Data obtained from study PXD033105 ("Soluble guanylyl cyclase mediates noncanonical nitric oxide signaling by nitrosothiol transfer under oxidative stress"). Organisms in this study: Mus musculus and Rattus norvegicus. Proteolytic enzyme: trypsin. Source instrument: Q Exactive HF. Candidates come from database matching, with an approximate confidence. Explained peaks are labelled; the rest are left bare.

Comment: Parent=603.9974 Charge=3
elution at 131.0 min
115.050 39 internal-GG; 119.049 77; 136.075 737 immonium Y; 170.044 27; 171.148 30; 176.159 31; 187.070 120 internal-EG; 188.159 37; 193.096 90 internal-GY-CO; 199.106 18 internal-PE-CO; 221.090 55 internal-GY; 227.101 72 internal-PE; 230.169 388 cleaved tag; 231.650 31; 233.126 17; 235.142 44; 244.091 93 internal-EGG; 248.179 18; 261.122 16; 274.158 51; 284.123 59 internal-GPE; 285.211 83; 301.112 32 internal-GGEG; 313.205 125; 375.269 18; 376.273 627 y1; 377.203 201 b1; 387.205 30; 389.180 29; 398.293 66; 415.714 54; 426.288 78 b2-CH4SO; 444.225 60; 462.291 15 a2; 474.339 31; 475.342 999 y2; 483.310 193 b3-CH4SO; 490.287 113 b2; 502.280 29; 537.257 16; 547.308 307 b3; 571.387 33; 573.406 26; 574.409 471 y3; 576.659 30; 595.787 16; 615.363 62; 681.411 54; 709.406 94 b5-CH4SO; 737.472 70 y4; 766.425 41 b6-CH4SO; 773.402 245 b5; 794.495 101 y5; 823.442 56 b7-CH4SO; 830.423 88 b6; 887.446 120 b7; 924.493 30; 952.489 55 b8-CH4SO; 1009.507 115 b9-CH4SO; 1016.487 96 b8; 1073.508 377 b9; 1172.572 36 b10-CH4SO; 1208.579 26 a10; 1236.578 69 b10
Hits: {"[TMT6plex]-M[Oxidation]LGPEGGEGYVVK[TMT6plex]": "99%"}
PTMs: a TMT 6/10/11-plex tag on the N-terminus, oxidation on M1 and a TMT 6/10/11-plex tag on K13 | Calculated monoisotopic mass: 1808.9748 Da | Mass error: -2.5 ppm | Intensity explained: 84% | Backbone bonds with an ion: 11 of 12 | Source protein: Heterogeneous nuclear ribonucleoprotein F (Hnrnpf, Q9Z2X1) | Protein positions: 2-14 | Order not shown by the fragments: P4-E5